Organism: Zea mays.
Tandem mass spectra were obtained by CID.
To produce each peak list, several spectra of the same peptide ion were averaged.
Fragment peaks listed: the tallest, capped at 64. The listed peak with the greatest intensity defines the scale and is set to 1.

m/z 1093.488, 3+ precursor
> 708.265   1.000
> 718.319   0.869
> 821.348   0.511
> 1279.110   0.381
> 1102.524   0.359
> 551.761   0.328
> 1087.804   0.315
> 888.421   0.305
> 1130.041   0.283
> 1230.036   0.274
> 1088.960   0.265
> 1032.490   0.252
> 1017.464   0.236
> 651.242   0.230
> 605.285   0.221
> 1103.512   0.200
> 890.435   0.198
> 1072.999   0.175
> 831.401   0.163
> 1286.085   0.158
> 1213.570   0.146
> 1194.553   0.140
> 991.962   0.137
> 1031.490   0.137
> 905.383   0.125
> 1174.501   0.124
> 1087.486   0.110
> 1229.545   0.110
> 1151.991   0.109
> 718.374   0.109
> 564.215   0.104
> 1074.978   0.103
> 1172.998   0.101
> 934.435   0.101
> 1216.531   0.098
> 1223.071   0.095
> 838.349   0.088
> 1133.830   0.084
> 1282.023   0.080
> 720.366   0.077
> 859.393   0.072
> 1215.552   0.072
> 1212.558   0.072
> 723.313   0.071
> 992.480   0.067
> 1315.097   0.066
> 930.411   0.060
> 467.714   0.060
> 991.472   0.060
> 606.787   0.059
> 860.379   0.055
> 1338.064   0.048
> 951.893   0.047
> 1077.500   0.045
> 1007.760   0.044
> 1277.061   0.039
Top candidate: ASVFEAIEEEDRVENDDGGNPALLGSC[+57.0215]NDR 90%
Modified residues: carbamidomethylation on C27; Molecular formula: C133H208N40O55S; Intensity explained: 49%; Cleavages seen: 13 of 29; Residues whose order the peaks leave open: A1-V3, F4-A6, D11-R12, V13-D16, D17-N20, P21-A22, C27-R30
Fragment assignments:
467.71: y8²⁺
551.76: y10²⁺
564.22: y4
605.29: b6
651.24: y5
708.27: y6
718.37: b7
723.31: y14²⁺
821.35: y7
934.44: y8
951.89: y18²⁺
1007.76: y27³⁺
1087.49: y20²⁺
1087.80: prec-NH3³⁺
1088.96: b20²⁺
1102.52: y10
1103.51: y10 13C
1151.99: y21²⁺
1173.00: b22²⁺
1229.55: b23²⁺
1230.04: b23²⁺ 13C
1277.06: b24-H2O²⁺
1286.09: b24²⁺